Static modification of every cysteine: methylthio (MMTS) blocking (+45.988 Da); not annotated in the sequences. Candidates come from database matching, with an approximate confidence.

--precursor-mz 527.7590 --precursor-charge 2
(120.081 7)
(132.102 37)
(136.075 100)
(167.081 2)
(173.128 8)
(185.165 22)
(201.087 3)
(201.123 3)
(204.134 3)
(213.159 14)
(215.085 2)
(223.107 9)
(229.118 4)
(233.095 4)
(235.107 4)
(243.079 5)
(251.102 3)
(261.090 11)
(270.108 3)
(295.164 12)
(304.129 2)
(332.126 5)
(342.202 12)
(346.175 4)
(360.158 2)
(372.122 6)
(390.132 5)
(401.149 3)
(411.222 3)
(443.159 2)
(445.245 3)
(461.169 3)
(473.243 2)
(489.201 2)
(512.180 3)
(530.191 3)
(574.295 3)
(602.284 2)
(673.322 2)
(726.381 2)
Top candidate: LVEMEASYL 99%
Mods: none
Molecular formula: C47H75N9O16S
Error: -1.7 ppm
Share of listed intensity explained: 84%
Termini: one end was not made by the enzyme
Order not fixed by the main ion series: L1-V2
Fragment assignments:
  132.102 y1
  136.075 imm Y
  185.165 a2
  201.087 internal EA
  201.123 internal VE-CO
  213.159 b2
  223.107 internal SY-CO
  229.118 internal VE
  233.095 internal EM-CO
  243.079 internal EM-H2O
  251.102 internal SY
  261.090 internal EM
  295.164 y2
  332.126 internal MEA
  342.202 b3
  360.158 internal VEM
  372.122 internal EME-H2O
  390.132 internal EME
  445.245 a4
  461.169 internal EMEA
  473.243 b4
  489.201 internal VEME
  602.284 b5
  673.322 b6

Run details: Sampled organism(s): Marchantia polymorpha. The proteins had been digested by trypsin. Instrument = Orbitrap Exploris 480; fragmentation = HCD.